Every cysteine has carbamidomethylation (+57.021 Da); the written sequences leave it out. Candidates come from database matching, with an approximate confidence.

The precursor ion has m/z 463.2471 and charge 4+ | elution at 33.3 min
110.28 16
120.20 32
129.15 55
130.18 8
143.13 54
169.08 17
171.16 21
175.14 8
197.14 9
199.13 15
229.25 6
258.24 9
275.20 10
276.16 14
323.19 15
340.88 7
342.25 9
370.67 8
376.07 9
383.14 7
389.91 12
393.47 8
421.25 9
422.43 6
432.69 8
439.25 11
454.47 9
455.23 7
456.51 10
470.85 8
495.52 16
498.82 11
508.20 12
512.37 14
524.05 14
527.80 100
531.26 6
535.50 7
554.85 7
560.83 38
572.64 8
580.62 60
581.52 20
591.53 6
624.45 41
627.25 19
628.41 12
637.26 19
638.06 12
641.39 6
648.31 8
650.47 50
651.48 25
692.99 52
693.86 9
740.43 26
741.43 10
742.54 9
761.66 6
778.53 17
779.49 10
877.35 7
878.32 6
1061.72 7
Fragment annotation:
- 175.14: y1 +R
- 383.14: y3 +HA
- 512.37: y4 +E
- 627.25: y5 +D
- 740.43: y6 +L
- 877.35: y7 +H
- 439.25: y7 2+
- 1061.72: y9 +AL
- 531.26: y9 2+
- 624.45: y11 2+ +GE
- 692.99: y12 2+ +H
- 527.80: y14 3+ +PV
- 560.83: y15 3+ +V
- 171.16: b2 +AV
- 229.25: y2-NH3
- 143.13: a2
- 110.28: immonium H
- 741.43: y6 isotope
First choice: AVVPVHGEALHLDEHAR (99%)
Modified residues: none
Chemical formula: C81H128N26O24
Precursor mass error: -0.1 ppm
Share of listed intensity explained: 41%
Bond coverage: 11 of 16
Neutral mass: 1848.959 Da
Order not fixed by the main ion series: A1-V2, P4-V5, G7-E8, A9-L10, H15-A16

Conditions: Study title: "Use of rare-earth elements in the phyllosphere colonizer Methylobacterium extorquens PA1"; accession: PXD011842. Source species: Methylorubrum extorquens PA1. Proteolysis was carried out with trypsin. These are HCD spectra acquired on Orbitrap Fusion. Fragments were measured at unit resolution, so match them within 0.5 m/z.